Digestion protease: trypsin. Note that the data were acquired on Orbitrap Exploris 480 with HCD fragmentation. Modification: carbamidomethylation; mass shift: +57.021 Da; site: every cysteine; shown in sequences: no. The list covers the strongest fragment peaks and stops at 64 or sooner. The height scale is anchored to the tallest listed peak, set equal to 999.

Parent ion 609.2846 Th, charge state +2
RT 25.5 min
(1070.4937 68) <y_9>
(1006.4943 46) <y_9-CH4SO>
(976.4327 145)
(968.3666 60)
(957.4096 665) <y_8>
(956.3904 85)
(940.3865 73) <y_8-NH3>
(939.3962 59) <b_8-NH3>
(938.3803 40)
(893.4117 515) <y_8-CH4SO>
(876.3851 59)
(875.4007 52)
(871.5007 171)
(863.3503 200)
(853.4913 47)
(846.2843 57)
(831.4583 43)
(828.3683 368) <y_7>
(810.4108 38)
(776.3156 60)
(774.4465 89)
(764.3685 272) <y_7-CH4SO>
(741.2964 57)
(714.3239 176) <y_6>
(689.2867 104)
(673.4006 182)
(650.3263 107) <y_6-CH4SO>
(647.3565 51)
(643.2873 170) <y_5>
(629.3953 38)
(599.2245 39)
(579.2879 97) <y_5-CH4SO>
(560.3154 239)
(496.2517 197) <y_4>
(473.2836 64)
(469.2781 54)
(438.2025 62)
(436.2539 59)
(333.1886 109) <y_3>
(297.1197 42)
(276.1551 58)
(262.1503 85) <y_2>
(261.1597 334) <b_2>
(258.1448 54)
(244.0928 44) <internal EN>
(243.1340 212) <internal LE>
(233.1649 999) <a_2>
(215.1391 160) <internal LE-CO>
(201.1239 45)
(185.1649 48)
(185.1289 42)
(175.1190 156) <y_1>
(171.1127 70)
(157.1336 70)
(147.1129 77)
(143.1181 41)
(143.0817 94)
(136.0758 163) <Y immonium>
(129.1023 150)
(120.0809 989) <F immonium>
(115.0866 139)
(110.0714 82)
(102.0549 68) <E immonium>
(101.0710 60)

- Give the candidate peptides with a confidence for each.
  1. FLENAM[Oxidation]YASR (prob. 99%)

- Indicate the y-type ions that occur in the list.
  y1, y2, y3, y4, y5, y6, y7, y8 and y9.